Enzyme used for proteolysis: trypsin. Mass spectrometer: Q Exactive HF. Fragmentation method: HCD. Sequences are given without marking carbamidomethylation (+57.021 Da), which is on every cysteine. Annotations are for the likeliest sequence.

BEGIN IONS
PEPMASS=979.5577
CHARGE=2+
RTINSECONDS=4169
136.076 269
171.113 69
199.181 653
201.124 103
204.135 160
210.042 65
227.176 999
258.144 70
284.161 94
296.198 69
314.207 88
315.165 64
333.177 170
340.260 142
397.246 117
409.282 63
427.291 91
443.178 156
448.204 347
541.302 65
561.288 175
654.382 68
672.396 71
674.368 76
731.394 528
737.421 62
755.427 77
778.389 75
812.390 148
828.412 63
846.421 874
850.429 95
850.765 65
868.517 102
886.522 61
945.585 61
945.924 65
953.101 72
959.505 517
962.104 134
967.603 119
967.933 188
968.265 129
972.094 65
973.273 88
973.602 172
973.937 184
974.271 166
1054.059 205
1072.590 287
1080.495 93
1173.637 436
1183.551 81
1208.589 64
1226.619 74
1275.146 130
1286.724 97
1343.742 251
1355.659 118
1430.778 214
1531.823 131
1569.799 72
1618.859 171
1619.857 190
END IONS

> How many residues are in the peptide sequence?
Residues: 19.

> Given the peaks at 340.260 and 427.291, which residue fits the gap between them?
That is a gap of 87.031, so it matches serine (S) (residue mass 87.032).

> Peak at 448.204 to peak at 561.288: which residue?
They sit 113.084 apart, and that matches leucine or isoleucine (L/I) (residue mass 113.084).

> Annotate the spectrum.
204.14: y2 | 333.18: y3 | 448.20: y4 | 561.29: y5 | 674.37: y6 | 731.39: y7 | 846.42: y8 | 959.51: y9 | 1072.59: y10 | 1173.64: y11 | 1286.72: y12 | 1343.74: y13 | 1430.78: y14 | 1531.82: y15 | 1618.86: y16 | 227.18: b2 | 340.26: b3 | 427.29: b4 | 672.40: b7 | 886.52: b9 | 315.17: y3-H2O | 828.41: y8-H2O | 409.28: b4-H2O | 654.38: b7-H2O | 868.52: b9-H2O | 199.18: a2 | 171.11: int. GL | 201.12: int. LS | 258.14: int. SGL | 296.20: int. LLS-H2O | 314.21: int. LLS | 1619.86: y16 iso1

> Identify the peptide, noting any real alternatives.
* LLLSTSGLTLLN[Deamidated]GLLN[Deamidated]EGK (99%)

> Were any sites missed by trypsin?
No missed sites.